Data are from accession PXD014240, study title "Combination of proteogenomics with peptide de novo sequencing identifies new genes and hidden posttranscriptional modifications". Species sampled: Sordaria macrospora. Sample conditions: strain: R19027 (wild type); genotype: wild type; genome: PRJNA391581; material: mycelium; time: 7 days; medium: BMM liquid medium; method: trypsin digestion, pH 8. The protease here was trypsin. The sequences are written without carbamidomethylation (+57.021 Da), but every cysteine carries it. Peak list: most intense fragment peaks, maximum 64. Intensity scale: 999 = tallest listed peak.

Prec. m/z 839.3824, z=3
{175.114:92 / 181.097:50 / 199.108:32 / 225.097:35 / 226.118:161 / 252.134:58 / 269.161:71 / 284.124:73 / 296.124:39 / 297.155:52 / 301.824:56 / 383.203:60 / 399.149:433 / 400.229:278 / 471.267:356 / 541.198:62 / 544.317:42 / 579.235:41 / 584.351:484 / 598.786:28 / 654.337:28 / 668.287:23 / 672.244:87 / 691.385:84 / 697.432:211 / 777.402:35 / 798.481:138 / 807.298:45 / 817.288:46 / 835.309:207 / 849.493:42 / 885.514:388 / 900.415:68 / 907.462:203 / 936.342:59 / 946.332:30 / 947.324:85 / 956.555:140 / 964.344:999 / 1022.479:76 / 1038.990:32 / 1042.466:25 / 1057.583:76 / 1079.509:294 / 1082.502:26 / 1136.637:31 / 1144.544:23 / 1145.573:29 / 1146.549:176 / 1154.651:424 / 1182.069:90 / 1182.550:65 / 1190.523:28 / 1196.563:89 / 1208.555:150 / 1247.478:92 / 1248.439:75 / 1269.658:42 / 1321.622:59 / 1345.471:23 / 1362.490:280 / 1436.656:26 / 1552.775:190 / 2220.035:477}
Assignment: HSNSDMYEPGEDPTASTIIAPQR
Est. probability: 99%
Modifications: none | Chemical formula: C105H162N30O40S | Monoisotopic mass: 2515.1285 Da | Precursor error: -1.3 ppm | Protein: Uncharacterized protein (SMACR_04566, A0A8S9A3H8) | Location: 322-344 | Organism: Sordaria macrospora | Neutral mass: 2515.125 Da
Peak annotations: PT-H2O internal at 181.097, PT internal at 199.108, b2+ at 225.097, PQ internal at 226.118, EPG internal at 284.124, APQ internal at 297.155, y3-NH3+ at 383.203, PGED internal at 399.149, y3+ at 400.229, y4+ at 471.267, b5+ at 541.198, y5+ at 584.351, b6+ at 672.244, y6+ at 697.432, y7+ at 798.481, b15-H2O++ at 807.298, b7-H2O+ at 817.288, b7+ at 835.309, y8+ at 885.514, b8-H2O+ at 946.332, b8-NH3+ at 947.324, y9+ at 956.555, b8+ at 964.344, y10+ at 1057.583, y11-H2O+ at 1136.637, y11+ at 1154.651, b11+ at 1247.478, y12+ at 1269.658, b12-NH3+ at 1345.471, b12+ at 1362.490, y15+ at 1552.775